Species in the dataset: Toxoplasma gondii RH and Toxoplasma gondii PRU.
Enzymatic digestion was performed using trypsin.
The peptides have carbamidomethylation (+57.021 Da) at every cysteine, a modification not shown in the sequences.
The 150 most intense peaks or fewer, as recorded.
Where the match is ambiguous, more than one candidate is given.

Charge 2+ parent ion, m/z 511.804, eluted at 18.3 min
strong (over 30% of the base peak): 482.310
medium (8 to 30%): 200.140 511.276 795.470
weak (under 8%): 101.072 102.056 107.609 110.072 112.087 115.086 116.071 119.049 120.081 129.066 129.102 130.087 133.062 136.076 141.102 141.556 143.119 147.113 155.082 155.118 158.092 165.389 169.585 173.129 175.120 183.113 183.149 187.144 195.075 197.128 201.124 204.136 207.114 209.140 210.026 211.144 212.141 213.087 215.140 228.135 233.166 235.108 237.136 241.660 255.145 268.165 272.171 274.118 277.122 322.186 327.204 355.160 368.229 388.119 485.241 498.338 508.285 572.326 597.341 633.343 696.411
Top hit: NLVVDPLPR
Estimated probability: 0.99
Theoretical neutral mass: 1021.5920 Da
Backbone bonds with an ion: 6 of 8
Measured neutral mass: 1021.593 Da
Order not fixed by the main ion series: N1-L2, P6-L7
Fragment matches:
m/z 175.120: y1
m/z 272.171: y2
m/z 482.310: y4
m/z 241.660: y4^2+
m/z 597.341: y5
m/z 696.411: y6
m/z 795.470: y7
m/z 228.135: b2
m/z 327.204: b3
m/z 158.092: y1-17
m/z 255.145: y2-17
m/z 368.229: y3-17
m/z 200.140: a2
m/z 183.149: int(PL-28)
m/z 211.144: int(PL)
m/z 213.087: int(DP)
m/z 112.087: immonium R-17